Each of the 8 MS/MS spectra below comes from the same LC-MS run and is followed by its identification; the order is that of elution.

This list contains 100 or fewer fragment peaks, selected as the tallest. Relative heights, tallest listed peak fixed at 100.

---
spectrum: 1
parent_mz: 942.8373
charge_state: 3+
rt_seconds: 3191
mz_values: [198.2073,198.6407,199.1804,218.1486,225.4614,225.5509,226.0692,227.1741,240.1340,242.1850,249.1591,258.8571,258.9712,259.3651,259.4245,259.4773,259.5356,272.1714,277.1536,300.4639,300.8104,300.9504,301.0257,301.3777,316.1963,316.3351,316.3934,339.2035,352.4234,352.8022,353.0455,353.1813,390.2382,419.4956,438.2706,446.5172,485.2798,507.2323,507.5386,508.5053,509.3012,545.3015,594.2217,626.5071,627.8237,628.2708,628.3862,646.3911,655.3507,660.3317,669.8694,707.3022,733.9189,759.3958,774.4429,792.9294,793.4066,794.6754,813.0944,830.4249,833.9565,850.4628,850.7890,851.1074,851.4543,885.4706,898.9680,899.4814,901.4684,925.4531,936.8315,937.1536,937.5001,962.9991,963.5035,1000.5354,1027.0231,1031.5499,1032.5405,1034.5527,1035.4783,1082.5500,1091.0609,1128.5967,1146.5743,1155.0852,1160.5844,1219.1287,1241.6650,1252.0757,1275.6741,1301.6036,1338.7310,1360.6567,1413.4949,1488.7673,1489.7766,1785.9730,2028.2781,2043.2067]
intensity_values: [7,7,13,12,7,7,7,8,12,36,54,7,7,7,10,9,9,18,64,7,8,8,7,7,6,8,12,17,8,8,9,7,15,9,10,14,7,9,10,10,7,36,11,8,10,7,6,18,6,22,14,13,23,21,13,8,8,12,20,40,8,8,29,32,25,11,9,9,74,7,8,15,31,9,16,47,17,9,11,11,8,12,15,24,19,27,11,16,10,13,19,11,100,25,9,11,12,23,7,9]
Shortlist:
- YILKQQQEEAEKPLQVAAVDSSVPR	almost certain
Assignments: int IL-CO = 199.1804, int IL = 227.1741, int LK = 242.1850, a2 = 249.1591, y2 = 272.1714, b2 = 277.1536, int PLQ = 339.2035, b3 = 390.2382, int PLQV = 438.2706, y5 = 545.3015, b5-H2O = 628.3862, b5 = 646.3911, y6 = 660.3317, y13 2+ = 669.8694, y14 2+ = 733.9189, y7 = 759.3958, b6 = 774.4429, b13 2+ = 793.4066, y22 3+ = 813.0944, y8 = 830.4249, y16 2+ = 833.9565, y23 3+ = 850.7890, b7-NH3 = 885.4706, y9 = 901.4684, prec-H2O 3+ = 936.8315, prec-NH3 3+ = 937.1536, y18 2+ = 962.9991, b16 2+ = 963.5035, y10 = 1000.5354, y19 2+ = 1027.0231, b8 = 1031.5499, b18 2+ = 1034.5527, y20-NH3 2+ = 1082.5500, y20 2+ = 1091.0609, y11 = 1128.5967, y21-NH3 2+ = 1146.5743, y21 2+ = 1155.0852, b9 = 1160.5844, y22 2+ = 1219.1287, y12 = 1241.6650, y23 2+ = 1275.6741, y13 = 1338.7310, b11 = 1360.6567, b12 = 1488.7673, b12 M+1 = 1489.7766

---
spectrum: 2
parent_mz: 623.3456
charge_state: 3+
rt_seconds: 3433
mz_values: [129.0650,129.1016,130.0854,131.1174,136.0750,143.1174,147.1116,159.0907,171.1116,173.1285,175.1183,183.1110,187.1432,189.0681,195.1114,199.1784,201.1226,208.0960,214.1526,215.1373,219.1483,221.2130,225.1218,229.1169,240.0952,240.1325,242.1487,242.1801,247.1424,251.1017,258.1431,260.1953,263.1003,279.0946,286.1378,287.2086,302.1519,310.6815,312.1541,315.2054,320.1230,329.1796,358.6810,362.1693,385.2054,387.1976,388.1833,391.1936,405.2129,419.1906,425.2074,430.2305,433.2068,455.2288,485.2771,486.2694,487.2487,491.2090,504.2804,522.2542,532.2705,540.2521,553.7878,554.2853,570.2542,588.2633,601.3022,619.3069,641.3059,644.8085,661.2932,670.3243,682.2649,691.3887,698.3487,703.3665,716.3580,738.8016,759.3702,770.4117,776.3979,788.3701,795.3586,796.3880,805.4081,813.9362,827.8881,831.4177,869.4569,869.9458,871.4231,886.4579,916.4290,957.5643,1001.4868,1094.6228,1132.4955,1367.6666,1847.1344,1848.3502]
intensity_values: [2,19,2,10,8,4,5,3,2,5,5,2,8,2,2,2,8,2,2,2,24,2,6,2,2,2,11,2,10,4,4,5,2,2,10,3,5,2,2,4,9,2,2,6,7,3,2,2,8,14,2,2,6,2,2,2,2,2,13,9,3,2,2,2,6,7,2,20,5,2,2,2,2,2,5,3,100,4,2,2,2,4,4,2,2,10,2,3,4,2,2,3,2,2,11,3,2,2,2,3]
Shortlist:
- LQSSASSIHSLQQQLKL	highly likely
Assignments: y3 2+ = 187.1432, a2 = 214.1526, b2-NH3 = 225.1218, b2 = 242.1487, y2 = 260.1953, b3-NH3 = 312.1541, y5 2+ = 315.2054, b3 = 329.1796, b5 = 487.2487, y12 2+ = 691.3887, y15 2+ = 813.9362, y16-NH3 2+ = 869.4569, y8 = 957.5643, y9 = 1094.6228, b13 = 1367.6666
Likely also present: VFDGIPPPYDK, charge 2, m/z 624.32; its peaks: y1 = 147.1116, b2 = 247.1424, b3 = 362.1693, b4 = 419.1906, y4 = 522.2542, b5 = 532.2705, y5 = 619.3069, y6 = 716.3580, y8 = 886.4579, y9 = 1001.4868

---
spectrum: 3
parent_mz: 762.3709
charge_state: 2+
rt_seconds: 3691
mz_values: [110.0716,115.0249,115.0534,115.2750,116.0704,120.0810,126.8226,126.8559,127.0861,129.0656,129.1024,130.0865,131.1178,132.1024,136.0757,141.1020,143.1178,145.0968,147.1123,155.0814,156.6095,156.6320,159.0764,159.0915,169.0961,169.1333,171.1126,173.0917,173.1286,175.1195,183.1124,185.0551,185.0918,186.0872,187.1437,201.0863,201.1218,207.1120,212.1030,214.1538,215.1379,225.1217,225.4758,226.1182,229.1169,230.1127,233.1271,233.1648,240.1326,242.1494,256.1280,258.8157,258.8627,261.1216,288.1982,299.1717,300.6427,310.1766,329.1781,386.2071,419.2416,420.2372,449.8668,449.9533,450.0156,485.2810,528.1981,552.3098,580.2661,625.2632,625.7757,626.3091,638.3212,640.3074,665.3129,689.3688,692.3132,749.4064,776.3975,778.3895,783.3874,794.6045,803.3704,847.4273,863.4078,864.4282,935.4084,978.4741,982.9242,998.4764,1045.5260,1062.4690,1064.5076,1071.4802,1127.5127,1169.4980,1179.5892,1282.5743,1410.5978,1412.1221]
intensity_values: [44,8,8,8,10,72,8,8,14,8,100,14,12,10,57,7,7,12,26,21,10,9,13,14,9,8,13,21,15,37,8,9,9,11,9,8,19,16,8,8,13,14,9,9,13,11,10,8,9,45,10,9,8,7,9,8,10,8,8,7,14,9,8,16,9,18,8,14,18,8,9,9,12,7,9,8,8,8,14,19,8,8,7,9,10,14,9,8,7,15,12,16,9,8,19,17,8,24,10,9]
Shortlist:
- LQLSFQDDDSISR	almost certain
Assignments: imm F = 120.0810, y1 = 175.1195, a2 = 214.1538, b2-NH3 = 225.1217, b2 = 242.1494, y6 = 692.3132, y8 = 935.4084, b9 = 1062.4690, y10 = 1169.4980, y11 = 1282.5743

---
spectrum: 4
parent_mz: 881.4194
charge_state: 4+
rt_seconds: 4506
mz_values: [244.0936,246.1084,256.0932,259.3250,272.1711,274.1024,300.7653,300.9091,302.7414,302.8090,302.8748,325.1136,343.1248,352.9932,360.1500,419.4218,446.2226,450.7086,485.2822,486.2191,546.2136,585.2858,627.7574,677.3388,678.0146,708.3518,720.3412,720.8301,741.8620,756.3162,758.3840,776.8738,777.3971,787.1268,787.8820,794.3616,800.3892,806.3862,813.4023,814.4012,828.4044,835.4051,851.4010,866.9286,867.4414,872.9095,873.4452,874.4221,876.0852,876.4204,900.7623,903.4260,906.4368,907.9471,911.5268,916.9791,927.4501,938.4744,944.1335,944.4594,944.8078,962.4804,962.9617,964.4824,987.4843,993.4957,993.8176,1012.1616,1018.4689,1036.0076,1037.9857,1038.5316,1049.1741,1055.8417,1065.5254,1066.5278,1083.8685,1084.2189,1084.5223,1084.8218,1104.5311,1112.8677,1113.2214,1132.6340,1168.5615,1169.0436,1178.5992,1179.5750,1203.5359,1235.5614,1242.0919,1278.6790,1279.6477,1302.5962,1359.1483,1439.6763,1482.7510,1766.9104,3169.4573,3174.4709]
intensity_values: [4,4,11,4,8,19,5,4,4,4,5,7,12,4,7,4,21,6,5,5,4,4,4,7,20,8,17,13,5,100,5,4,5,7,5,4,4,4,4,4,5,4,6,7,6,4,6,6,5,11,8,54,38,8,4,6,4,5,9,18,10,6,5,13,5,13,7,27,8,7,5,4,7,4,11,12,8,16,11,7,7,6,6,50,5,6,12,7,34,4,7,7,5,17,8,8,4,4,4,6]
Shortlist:
- DASSQGFLPHFQHFATQAIHVGQDPEQWTSR	almost certain
Assignments: a3 = 246.1084, b3-H2O = 256.0932, b3 = 274.1024, b4-H2O = 343.1248, int SSQG = 360.1500, b6 = 546.2136, y5 = 677.3388, y12 2+ = 720.3412, y13 2+ = 776.8738, y6 = 806.3862, y21 3+ = 828.4044, y15 2+ = 876.4204, b9 = 903.4260, b25 3+ = 906.4368, y24 3+ = 944.1335, y17 2+ = 962.4804, y26 3+ = 1012.1616, y8 = 1018.4689, y18 2+ = 1036.0076, y28 3+ = 1083.8685, y19 2+ = 1104.5311, y29 3+ = 1112.8677, y20 2+ = 1168.5615, y10 = 1203.5359, y21 2+ = 1242.0919, y11 = 1302.5962, b25 2+ = 1359.1483, y12 = 1439.6763

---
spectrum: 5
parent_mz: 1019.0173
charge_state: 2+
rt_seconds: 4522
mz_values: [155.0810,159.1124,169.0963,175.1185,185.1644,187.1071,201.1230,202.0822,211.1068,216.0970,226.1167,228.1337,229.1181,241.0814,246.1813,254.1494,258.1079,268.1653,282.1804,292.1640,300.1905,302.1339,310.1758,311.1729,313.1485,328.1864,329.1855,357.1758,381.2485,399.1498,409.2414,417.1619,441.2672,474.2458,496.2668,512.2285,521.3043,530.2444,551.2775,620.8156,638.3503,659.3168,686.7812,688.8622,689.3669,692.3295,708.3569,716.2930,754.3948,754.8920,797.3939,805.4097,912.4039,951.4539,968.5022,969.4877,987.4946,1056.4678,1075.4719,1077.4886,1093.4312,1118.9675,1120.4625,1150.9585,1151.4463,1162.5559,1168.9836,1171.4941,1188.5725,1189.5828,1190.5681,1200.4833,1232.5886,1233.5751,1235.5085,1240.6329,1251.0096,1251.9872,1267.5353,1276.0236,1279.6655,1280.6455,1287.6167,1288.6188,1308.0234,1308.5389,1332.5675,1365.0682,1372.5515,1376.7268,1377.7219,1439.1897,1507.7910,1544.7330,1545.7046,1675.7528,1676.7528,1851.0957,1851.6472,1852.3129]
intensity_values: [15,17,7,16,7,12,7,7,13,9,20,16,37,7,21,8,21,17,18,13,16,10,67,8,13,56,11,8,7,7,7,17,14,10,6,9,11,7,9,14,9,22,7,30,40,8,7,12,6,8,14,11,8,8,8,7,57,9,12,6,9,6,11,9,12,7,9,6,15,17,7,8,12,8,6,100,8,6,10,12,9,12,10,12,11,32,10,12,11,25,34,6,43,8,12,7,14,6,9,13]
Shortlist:
- IDTEAPGLPGVPVTTDAMPR	highly likely
Assignments: y1 = 175.1185, a2 = 201.1230, b2-H2O = 211.1068, int APG = 226.1167, b2 = 229.1181, int PGV = 254.1494, int PGL = 268.1653, int TEA = 302.1339, int DTEA = 417.1619, y4 = 474.2458, b5-H2O = 512.2285, int PGLPGV = 521.3043, b5 = 530.2444, y12 2+ = 620.8156, y15 2+ = 754.3948, y15 2+ M+1 = 754.8920, b8 = 797.3939, y9-H2O = 969.4877, y9 = 987.4946, y12 = 1240.6329, y15 = 1507.7910
Likely also present: VSGDYGHPVYIVQEMPPQSPANIYYKV, charge 3, m/z 1017.83; its peaks: b2 = 187.1071, y2 = 246.1813, y3 = 409.2414, b7 = 716.2930, b11 = 1188.5725, y11 = 1279.6655, y12 = 1376.7268, b14 = 1544.7330

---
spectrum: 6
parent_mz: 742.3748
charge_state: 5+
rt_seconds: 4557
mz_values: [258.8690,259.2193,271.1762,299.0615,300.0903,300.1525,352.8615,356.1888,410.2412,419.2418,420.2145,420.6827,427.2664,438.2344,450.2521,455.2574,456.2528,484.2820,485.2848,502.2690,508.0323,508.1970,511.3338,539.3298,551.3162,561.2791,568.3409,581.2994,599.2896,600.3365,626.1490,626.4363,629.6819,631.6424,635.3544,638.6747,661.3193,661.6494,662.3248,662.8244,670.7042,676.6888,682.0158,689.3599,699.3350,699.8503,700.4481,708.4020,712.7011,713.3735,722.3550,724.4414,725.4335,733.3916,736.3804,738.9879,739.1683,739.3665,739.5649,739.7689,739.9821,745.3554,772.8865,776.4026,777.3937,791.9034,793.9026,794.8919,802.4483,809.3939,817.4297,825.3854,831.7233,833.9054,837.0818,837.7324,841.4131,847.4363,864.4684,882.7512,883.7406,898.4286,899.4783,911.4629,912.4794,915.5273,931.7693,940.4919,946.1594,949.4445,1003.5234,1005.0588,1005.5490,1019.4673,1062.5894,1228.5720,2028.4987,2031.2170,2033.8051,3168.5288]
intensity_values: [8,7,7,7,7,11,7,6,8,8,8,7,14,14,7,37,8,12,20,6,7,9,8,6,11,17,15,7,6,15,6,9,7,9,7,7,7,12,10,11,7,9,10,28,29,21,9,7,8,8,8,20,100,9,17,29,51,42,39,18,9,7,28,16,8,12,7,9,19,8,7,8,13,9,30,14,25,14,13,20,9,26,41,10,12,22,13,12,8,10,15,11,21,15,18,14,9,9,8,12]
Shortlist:
- RLQLYQLFHYLNHWNHFGSGYRGSSLNIMR	highly likely
Assignments: y3 = 419.2418, b4 = 511.3338, y15 3+ = 561.2791, y16 3+ = 599.2896, b9 2+ = 600.3365, y17 3+ = 661.3193, y17 3+ M+1 = 661.6494, y12-NH3 2+ = 662.3248, y12-NH3 2+ M+1 = 662.8244, y6 = 733.3916, y14 2+ = 772.8865, b6 = 802.4483, y21 3+ = 837.0818, y15 2+ = 841.4131, y22 3+ = 882.7512, y16 2+ = 898.4286, b7 = 915.5273, y23 3+ = 931.7693, b8 = 1062.5894

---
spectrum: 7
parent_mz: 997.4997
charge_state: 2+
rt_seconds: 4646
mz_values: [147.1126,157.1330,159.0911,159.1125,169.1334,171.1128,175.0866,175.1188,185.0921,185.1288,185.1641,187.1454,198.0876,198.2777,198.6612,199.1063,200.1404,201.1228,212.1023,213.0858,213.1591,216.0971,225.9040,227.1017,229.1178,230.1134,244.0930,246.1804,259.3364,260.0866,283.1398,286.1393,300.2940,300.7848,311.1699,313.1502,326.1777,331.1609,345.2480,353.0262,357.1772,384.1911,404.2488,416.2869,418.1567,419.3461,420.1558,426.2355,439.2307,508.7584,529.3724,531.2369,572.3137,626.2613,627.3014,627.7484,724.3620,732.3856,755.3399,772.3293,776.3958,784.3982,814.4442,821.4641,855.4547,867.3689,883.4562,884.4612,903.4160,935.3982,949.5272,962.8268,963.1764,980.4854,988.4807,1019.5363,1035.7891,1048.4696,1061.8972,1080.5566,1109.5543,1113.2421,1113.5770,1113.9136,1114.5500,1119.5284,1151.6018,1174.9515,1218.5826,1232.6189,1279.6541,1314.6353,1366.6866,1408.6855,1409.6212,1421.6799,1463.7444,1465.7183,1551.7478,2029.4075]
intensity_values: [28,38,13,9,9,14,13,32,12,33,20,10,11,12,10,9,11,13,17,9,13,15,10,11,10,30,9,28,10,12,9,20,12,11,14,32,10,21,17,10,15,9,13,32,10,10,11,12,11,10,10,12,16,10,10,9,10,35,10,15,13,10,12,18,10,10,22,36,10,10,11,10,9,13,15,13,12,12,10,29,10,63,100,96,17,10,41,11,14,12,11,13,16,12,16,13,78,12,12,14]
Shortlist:
- ALGDSSPSQAMQEYIAVVK	almost certain
Assignments: y1 = 147.1126, a2 = 157.1330, b2 = 185.1288, y2 = 246.1804, int GDS = 260.0866, int LGD = 286.1393, int PSQ = 313.1502, y3 = 345.2480, b4 = 357.1772, y4 = 416.2869, y5 = 529.3724, b6 = 531.2369, y13 2+ = 732.3856, y7 = 821.4641, y8 = 949.5272, prec-H2O 2+ = 988.4807, y9 = 1080.5566, y10 = 1151.6018, y11 = 1279.6541, y12 = 1366.6866, y13 = 1463.7444

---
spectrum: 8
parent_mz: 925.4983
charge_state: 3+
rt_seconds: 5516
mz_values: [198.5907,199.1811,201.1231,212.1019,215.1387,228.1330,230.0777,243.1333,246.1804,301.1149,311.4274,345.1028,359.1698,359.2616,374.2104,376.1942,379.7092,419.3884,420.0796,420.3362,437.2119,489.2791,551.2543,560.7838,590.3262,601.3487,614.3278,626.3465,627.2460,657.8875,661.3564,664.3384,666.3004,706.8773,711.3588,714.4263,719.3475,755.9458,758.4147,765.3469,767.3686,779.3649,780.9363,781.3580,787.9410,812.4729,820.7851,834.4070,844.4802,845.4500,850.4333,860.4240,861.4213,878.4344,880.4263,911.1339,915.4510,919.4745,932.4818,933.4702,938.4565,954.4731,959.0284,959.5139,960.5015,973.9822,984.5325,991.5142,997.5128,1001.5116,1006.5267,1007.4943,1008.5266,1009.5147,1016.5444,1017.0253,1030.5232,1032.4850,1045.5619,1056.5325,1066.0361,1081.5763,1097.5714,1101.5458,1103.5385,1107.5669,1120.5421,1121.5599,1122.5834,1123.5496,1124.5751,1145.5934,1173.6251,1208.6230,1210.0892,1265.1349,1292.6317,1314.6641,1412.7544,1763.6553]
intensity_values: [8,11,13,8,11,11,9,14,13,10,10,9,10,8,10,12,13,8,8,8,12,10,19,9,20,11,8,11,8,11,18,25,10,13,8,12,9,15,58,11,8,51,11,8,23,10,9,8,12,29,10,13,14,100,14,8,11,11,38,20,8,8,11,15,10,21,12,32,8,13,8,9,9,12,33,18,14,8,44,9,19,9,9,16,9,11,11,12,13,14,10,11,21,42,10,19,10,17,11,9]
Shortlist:
- AGADEERAETARLTSFIGAIAIGDLVK	highly likely
Assignments: y2 = 246.1804, y3 = 359.2616, b11 2+ = 551.2543, prec-H2O 3+ = 919.4745, b18 2+ = 938.4565, b19 2+ = 973.9822, b20 2+ = 1030.5232, b21 2+ = 1066.0361, b22 2+ = 1122.5834, b24 2+ = 1208.6230, b25 2+ = 1265.1349, b26 2+ = 1314.6641

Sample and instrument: Sampled organism(s): Homo sapiens. The study asks which proteins interact with the previously uncharacterised protein CYYR1. HEK293 cells were transfected with GFP-CYYR1 or GFP alone, and lysates were purified on GFP-Trap resin and compared by label-free quantitative proteomics, with five biological replicates per condition. Experimental condition: strain: HEK293; material: cell lysate; extract: GFP-Trap affinity pull-down. Enzyme used for proteolysis: trypsin. Spectra were acquired by HCD fragmentation; the instrument was Q Exactive HF-X.